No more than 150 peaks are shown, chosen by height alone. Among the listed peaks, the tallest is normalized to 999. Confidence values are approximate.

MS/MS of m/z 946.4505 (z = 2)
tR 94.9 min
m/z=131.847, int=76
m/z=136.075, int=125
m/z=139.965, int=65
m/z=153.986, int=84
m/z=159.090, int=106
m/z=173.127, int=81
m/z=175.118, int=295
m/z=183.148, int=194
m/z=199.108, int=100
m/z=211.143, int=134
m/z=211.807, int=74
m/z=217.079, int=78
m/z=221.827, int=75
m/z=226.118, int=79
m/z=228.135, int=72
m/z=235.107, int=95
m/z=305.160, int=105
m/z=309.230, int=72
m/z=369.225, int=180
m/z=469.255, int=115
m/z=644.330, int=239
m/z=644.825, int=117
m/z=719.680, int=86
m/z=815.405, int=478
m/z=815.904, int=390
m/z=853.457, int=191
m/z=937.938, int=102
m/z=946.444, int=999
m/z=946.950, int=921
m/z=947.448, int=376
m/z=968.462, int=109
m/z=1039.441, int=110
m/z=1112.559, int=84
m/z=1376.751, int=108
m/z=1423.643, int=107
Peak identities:
175.118  y1 +R
469.255  y3 +FF
853.457  y7
644.330  y10^2 +RYD
815.405  y13^2 +LND
1039.441  b8
1423.643  b12
305.160  y2-NH3
235.107  a2
937.938  precursor-NH3^2
228.135  LN internal
136.075  Imm-Y
815.904  y13^2 13C
Putative peptide: FDLNDRYDLAAEFFR, 90%
Backbone bonds with an ion: 5 of 14
Organism: Nitrospira moscoviensis
Precursor neutral mass: 1890.886 Da
Residues whose order the peaks leave open: F1-D2, L3-D5, R6-D8, L9-E12

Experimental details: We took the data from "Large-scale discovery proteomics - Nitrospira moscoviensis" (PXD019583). The sample was sourced from Nitrospira moscoviensis. Recorded for this sample: run type: fraction series; strain: M-1; genome: NZ_CP011801.1; material: cells; medium: NOB mineral salts medium with nitrite; setting: membrane bioreactor, steady state; extract: soluble protein fraction, high pH reversed-phase fractionated; fraction: high pH fraction 8. The protein sample was treated with trypsin for digestion. Data acquired on Q Exactive.